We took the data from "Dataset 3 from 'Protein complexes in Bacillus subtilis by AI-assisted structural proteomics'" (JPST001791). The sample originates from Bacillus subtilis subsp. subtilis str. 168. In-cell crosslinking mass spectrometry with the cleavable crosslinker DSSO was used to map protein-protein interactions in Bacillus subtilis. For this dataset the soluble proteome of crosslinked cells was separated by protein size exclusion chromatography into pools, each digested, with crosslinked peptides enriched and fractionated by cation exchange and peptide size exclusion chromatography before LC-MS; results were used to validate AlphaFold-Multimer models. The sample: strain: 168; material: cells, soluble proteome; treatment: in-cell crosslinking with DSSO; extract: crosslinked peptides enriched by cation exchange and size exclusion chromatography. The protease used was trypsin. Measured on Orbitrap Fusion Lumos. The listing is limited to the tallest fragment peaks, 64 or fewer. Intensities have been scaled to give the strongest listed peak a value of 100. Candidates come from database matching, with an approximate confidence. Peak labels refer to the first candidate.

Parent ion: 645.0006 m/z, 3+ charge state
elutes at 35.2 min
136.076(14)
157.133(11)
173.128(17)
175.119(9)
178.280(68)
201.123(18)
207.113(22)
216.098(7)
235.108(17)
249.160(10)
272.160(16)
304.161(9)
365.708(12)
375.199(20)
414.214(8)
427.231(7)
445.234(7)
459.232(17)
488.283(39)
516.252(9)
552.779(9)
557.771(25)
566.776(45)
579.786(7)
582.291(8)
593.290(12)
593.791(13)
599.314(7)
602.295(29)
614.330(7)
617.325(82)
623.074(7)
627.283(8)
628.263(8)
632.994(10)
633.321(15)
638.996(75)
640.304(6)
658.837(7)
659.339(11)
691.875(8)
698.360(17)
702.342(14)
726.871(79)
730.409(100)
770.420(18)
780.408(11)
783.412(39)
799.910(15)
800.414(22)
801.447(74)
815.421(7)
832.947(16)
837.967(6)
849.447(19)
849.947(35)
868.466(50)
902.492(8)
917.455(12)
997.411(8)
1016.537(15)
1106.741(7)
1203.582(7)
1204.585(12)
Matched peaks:
y1 +R 175.119
y2 +E 304.161
y3 +A 375.199
y4 +L 488.283
y5 +E 617.325
y6 +I 730.409
y6^2 365.708
y7 +A 801.447
y8 +T 902.492
y9 +N 1016.537
y10^2 +M[Oxidation] 582.291
b3 +YIH 414.214
b5 +TV 614.330
b7 +GV 770.420
b8 +M[Oxidation] 917.455
b8^2 459.232
b9^2 +N 516.252
b10^2 +T 566.776
b11 +A 1203.582
b11^2 602.295
b12^2 +I 658.837
b15^2 +ELA 815.421
y5-H2O 599.314
b10-H2O^2 557.771
b11-H2O^2 593.290
a2 249.160
p-H2O^3 638.996
int(TV-CO) 173.128
int(TV) 201.123
int(NT) 216.098
imm. Y 136.076
b11-H2O^2 iso1 593.791
b12^2 iso1 659.339
Likeliest peptide: YIHTVGVM[Oxidation]NTAIELAER (99%)
Error: +1.3 ppm
Share of listed intensity explained: 57%
Bonds covered: 12 of 16
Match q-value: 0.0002
Source protein: Bis(5'-nucleosyl)-tetraphosphatase, symmetrical (yqeK, P54456)
Residues: 19-35
Protein's organism: Bacillus subtilis
Neutral mass: 1931.980 Da
Residues whose order the peaks leave open: Y1-H3, T4-V5, G6-V7